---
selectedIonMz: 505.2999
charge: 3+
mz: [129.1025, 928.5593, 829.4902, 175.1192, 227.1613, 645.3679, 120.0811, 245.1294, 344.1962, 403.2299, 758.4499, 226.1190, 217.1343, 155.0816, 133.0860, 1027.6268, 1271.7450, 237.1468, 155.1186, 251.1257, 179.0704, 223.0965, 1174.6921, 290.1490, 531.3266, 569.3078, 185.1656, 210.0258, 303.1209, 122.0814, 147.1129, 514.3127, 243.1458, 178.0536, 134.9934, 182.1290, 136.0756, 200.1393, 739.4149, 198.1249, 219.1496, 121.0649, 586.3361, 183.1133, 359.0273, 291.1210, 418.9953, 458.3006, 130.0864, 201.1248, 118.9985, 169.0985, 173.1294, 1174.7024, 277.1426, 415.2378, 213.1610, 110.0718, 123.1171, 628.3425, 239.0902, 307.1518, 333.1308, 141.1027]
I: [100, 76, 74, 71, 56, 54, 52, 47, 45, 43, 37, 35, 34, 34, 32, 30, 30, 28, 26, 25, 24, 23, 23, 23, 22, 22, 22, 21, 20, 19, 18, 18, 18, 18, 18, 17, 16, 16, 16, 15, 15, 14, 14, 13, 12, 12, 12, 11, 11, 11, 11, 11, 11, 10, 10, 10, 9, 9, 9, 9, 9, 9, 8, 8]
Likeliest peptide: (carb)-KAPFVVALNKIDR - 80%
Precursor neutral mass: 1512.878 Da
Assigned peaks: {"y1": 175.1192, "y2": 290.1490, "y3": 403.2299, "y4": 531.3266, "y5": 645.3679, "y6": 758.4499, "y7": 829.4902, "y8": 928.5593, "y9": 1027.6268, "y9(2+)": 514.3127, "y10": 1174.6921, "y11": 1271.7450, "b2": 243.1458, "b5": 586.3361, "y5-NH3": 628.3425, "b2-NH3": 226.1190, "b5-NH3": 569.3078, "b7-NH3": 739.4149, "AP-CO internal": 141.1027, "AP internal": 169.0985, "PF-CO internal": 217.1343, "PF internal": 245.1294, "PFV internal": 344.1962, "APFV internal": 415.2378, "imm F": 120.0811}

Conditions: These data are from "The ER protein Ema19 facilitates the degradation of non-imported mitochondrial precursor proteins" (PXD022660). Species in the dataset: Chlamydomonas reinhardtii and Saccharomyces cerevisiae. For digestion, trypsin was used. What were the spectra measured on? Q Exactive HF. Fragment peaks have been charge-reduced to 1+ wherever their charge could be determined.